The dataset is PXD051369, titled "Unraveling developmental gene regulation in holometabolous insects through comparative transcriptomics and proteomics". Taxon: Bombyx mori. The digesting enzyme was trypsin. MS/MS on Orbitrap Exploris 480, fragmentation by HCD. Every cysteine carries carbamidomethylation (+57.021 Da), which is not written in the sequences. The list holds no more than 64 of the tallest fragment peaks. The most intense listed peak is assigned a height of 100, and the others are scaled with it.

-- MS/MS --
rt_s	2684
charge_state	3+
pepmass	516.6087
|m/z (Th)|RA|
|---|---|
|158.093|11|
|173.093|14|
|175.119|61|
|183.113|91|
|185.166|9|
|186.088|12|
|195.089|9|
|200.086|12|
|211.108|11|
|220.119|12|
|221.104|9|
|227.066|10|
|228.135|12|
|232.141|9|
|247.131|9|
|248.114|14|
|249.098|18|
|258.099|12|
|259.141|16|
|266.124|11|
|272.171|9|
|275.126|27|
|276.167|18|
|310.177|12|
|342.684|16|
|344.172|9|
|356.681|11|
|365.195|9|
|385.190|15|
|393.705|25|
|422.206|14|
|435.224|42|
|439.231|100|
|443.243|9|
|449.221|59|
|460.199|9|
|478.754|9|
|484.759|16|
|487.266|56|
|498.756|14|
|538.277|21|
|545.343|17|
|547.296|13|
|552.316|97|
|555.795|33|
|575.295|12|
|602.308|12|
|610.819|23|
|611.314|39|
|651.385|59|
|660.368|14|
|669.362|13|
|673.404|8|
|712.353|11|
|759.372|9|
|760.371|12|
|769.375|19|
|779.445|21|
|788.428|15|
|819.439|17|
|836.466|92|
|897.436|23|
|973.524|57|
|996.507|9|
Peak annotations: y1 175.119, y2 276.167, y3 439.231, y3(2+) 220.119, y4 552.316, y5 651.385, y6 779.445, y7 836.466, y8 973.524, y8(2+) 487.266, y9(2+) 555.795, y11(2+) 669.362, b2 211.108, b3 310.177, b5 575.295, b6 712.353, b6(2+) 356.681, b7 769.375, b7(2+) 385.190, b8 897.436, b8(2+) 449.221, b9 996.507, b9(2+) 498.756, y1-NH3 158.093, y2-NH3 259.141, y3-NH3 422.206, y7-NH3 819.439, y8-NH3(2+) 478.754, y10-H2O(2+) 610.819, y10-NH3(2+) 611.314, a2 183.113, int. GQ 186.088, int. HG 195.089, int. VQ 228.135, int. HH-CO 247.131, int. QH 266.124, int. HH 275.126, int. VQH 365.195
Shortlist:
* (pyro)-QVVQHHGQVIYTR (0.99)
Molecular formula: C69H106N22O19
Precursor mass error: +2.5 ppm
Backbone bonds with an ion: 11 of 12
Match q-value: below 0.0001
Protein: 40S ribosomal protein S25 (RpS25, Q5UAL8)
Observed mass: 1546.804 Da